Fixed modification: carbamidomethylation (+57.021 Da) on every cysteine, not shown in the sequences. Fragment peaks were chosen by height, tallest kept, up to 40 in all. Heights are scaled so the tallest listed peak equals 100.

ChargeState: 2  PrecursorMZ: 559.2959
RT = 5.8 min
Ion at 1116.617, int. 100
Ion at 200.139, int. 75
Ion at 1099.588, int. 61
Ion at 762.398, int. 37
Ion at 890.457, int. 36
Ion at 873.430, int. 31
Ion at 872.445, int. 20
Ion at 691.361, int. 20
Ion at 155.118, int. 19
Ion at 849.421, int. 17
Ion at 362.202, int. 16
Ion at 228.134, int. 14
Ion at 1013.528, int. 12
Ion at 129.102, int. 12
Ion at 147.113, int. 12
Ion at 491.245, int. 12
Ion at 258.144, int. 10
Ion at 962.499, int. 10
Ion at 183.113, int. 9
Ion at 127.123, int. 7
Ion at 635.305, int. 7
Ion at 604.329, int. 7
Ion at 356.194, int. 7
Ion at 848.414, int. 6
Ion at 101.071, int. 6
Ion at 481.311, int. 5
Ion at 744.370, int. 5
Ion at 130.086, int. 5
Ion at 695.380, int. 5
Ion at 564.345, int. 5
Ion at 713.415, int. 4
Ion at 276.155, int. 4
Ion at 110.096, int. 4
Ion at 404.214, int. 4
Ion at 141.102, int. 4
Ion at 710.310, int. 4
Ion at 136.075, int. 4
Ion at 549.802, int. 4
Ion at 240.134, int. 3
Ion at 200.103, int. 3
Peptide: NIQASLESQK
Confidence in the match: very high
Alternatives: none
Chemical formula: C46H80N14O18 | Precursor mass error: -0.2 ppm | Bonds covered: 7 of 9 | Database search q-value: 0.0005
Ions assigned:
mz,ion
101.071,Q immonium
129.102,y1-18
130.086,y1-17
147.113,y1
200.103,int QA
200.139,a2
228.134,b2
258.144,y2-17
356.194,b3
362.202,y3
491.245,y4
604.329,y5
691.361,y6
762.398,y7
872.445,y8-18
873.430,y8-17
890.457,y8

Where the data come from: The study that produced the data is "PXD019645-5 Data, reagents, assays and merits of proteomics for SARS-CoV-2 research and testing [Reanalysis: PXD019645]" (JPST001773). The peptides result from digestion with trypsin. Instrument of acquisition: Orbitrap Fusion Lumos.